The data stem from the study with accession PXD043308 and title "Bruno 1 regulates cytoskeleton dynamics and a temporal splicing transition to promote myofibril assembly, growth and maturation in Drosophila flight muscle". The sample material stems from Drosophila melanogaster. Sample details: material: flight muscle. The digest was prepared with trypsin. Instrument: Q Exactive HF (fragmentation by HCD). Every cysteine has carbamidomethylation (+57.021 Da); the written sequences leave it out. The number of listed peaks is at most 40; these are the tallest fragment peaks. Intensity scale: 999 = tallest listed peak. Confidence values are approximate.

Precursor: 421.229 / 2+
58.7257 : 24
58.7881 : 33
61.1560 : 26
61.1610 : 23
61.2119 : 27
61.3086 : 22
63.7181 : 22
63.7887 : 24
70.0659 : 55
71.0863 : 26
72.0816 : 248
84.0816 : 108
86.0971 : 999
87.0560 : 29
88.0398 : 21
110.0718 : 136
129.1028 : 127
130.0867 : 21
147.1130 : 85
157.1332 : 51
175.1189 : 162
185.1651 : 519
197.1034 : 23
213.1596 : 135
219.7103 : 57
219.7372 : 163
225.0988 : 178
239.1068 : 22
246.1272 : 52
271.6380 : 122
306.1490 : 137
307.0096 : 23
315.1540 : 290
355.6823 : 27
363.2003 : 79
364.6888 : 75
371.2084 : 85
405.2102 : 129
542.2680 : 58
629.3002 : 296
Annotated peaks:
* 72.0816 = imm(V)
* 86.0971 = imm(L/I)
* 110.0718 = imm(H)
* 175.1189 = y1+
* 185.1651 = a2+
* 197.1034 = internal SH-CO
* 213.1596 = b2+
* 225.0988 = internal SH
* 271.6380 = y4++
* 306.1490 = y5-H2O++
* 315.1540 = y5++
* 355.6823 = y6-H2O++
* 364.6888 = y6++
* 405.2102 = y3+
* 542.2680 = y4+
* 629.3002 = y5+
Suggested sequence: IVSHTER (0.98)
Modifications: none; Formula: C35H60N12O12; Explained intensity: 75%; Cleavages seen: 5 of 6; Source protein: Zinc-finger protein at 72D, isoform B (Zn72D, Q86BI3); Position in protein: 517-523; Organism: Drosophila melanogaster